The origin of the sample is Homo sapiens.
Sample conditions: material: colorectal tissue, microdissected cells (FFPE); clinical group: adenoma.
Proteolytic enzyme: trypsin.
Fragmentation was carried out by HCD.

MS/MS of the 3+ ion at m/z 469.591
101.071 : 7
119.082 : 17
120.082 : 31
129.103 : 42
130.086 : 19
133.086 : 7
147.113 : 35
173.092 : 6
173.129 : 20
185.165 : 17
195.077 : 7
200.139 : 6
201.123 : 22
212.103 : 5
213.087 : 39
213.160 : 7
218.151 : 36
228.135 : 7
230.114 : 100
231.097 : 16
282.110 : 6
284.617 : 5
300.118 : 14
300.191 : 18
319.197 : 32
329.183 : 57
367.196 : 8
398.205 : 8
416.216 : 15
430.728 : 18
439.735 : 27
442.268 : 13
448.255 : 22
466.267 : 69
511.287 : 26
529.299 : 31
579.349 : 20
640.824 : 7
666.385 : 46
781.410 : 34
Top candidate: TQVLSPDSLFTAK
Certainty: confident
Alternatives: -
Modified residues: none | Formula: C63H103N15O21 | Matched intensity: 88% | Backbone bonds with an ion: 11 of 12 | Source protein: Afadin (AFDN, P55196) | Neutral mass: 1405.751 Da
Assignments:
101.071 : 7 (Imm-Q)
119.082 : 17 (unassigned)
120.082 : 31 (Imm-F)
129.103 : 42 (y1-H2O)
130.086 : 19 (y1-NH3)
133.086 : 7 (unassigned)
147.113 : 35 (y1)
173.092 : 6 (int TA)
173.129 : 20 (unassigned)
185.165 : 17 (int VL-CO)
195.077 : 7 (unassigned)
200.139 : 6 (y2-H2O)
201.123 : 22 (y2-NH3)
212.103 : 5 (b2-H2O)
213.087 : 39 (b2-NH3)
213.160 : 7 (int VL)
218.151 : 36 (y2)
228.135 : 7 (int QV)
230.114 : 100 (b2)
231.097 : 16 (unassigned)
282.110 : 6 (int SPD-H2O)
284.617 : 5 (unassigned)
300.118 : 14 (int SPD)
300.191 : 18 (int VLS)
319.197 : 32 (y3)
329.183 : 57 (b3)
367.196 : 8 (unassigned)
398.205 : 8 (unassigned)
416.216 : 15 (unassigned)
430.728 : 18 (y8-H2O++)
439.735 : 27 (y8++)
442.268 : 13 (b4)
448.255 : 22 (y4-H2O)
466.267 : 69 (y4)
511.287 : 26 (b5-H2O)
529.299 : 31 (b5)
579.349 : 20 (y5)
640.824 : 7 (unassigned)
666.385 : 46 (y6)
781.410 : 34 (y7)